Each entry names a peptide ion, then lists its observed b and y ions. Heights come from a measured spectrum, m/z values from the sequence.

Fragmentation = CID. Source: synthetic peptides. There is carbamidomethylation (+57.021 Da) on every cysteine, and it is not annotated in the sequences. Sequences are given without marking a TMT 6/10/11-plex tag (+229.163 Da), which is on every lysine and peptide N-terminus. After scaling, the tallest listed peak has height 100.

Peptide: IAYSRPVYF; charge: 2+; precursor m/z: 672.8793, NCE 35
329.150	21	y2
343.254	34	b1
410.748	35	b5++
414.291	27	b2
459.274	5	b6++
508.808	24	b7++
525.271	15	y4
577.355	29	b3
590.340	60	b8++
681.372	11	y5
768.404	14	y6
820.488	23	b5
931.467	27	y7
1002.504	100	y8
1016.609	5	b7
1179.672	2	b8

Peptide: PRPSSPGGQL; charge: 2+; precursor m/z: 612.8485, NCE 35
260.160	1	y2
377.724	4	b5++
426.250	4	b6++
454.761	11	b7++
471.256	29	y5
483.324	27	b2
547.301	100	b9++
558.288	7	y6
580.377	6	b3
667.409	4	b4
742.373	7	y8
754.441	21	b5
898.474	1	y9
908.515	7	b7
965.537	17	b8
1093.595	5	b9

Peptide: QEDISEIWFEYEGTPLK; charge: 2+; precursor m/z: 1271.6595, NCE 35
358.229	2	b1
376.276	19	y1
487.271	9	b2
489.360	5	y2
586.413	87	y3
602.298	72	b3
687.460	12	y4
715.382	24	b4
744.482	48	y5
749.893	2	y10++
802.414	14	b5
873.524	22	y6
914.472	3	y13++
931.457	72	b6
971.014	2	y14++
1028.527	1	y15++
1036.588	53	y7
1044.541	100	b7
1093.049	2	y16++
1165.630	35	y8
1230.620	49	b8
1312.699	46	y9
1377.689	34	b9
1498.778	82	y10
1506.731	48	b10
1611.862	29	y11
1669.795	21	b11
1740.905	12	y12
1798.837	38	b12
1827.937	25	y13
1855.859	9	b13
1941.021	31	y14
1956.906	36	b14

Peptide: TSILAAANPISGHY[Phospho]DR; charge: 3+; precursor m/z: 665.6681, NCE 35
290.146	2	y2
331.218	2	b1
335.621	9	y4++
364.132	5	y5++
407.648	17	y6++
418.250	3	b2
464.190	10	y7++
512.716	77	y8++
531.334	20	b3
533.176	18	y3
569.737	41	y9++
605.256	14	y10++
640.775	14	y11++
644.418	61	b4
670.234	4	y4
676.293	1	y12++
715.455	58	b5
727.256	43	y5
731.914	10	b13++
732.835	4	y13++
786.492	43	b6
789.377	3	y14++
814.288	100	y6
832.893	3	y15++
853.429	5	b14++
857.529	48	b7
910.943	45	b15++
927.372	17	y7
971.572	80	b8
1024.425	65	y8
1138.468	8	y9
1181.709	4	b10
1209.505	3	y10
1268.741	1	b11
1280.542	1	y11

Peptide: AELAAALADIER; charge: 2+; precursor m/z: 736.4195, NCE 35
301.207	16	b1
304.162	2	y2
358.701	5	y6++
417.246	67	y3
429.738	4	y8++
430.250	44	b2
532.273	8	y4
543.334	31	b3
586.320	7	y11++
603.310	10	y5
614.371	43	b4
685.408	45	b5
716.394	13	y6
756.445	52	b6
787.431	21	y7
858.468	32	y8
869.529	32	b7
929.505	42	y9
940.567	20	b8
1042.589	39	y10
1055.593	100	b9
1168.677	8	b10
1171.632	21	y11
1297.720	22	b11

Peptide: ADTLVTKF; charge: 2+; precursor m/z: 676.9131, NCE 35
301.207	17	b1
416.234	96	b2
517.282	22	b3
523.344	21	y2
594.374	98	b7++
624.392	54	y3
630.366	40	b4
723.460	40	y4
729.434	45	b5
830.482	12	b6
836.544	23	y5
937.592	100	y6
1052.619	28	y7

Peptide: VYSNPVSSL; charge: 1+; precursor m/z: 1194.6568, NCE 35
492.302	20	b2
502.287	5	y5
579.334	22	b3
616.330	1	y6
693.377	100	b4
790.430	28	b5
866.425	5	y8
889.498	72	b6
976.530	53	b7
1063.562	28	b8

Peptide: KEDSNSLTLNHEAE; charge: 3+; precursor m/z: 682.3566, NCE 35
358.739	4	b2++
416.252	58	b3++
485.199	12	y4
516.790	4	b5++
560.306	12	b6++
599.242	8	y5
607.786	12	y11++
616.848	25	b7++
667.372	29	b8++
723.914	29	b9++
780.935	100	b10++
813.374	4	y7
849.465	25	b11++
1214.565	8	y11

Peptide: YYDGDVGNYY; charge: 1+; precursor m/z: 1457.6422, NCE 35
556.297	7	b2
671.324	71	b3
728.345	5	b4
843.372	100	b5
942.441	27	b6
999.462	12	b7
1065.416	2	y9
1113.505	42	b8
1276.568	46	b9

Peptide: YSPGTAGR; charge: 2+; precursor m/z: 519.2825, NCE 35
175.119	23	y1
231.127	4	y5++
232.140	4	y2
303.178	23	y3
323.169	2	y7++
393.234	64	b1
404.225	9	y4
461.247	16	y5
480.266	99	b2
558.299	80	y6
577.318	2	b3
634.340	30	b4
645.331	100	y7
735.387	60	b5
806.425	61	b6
863.446	62	b7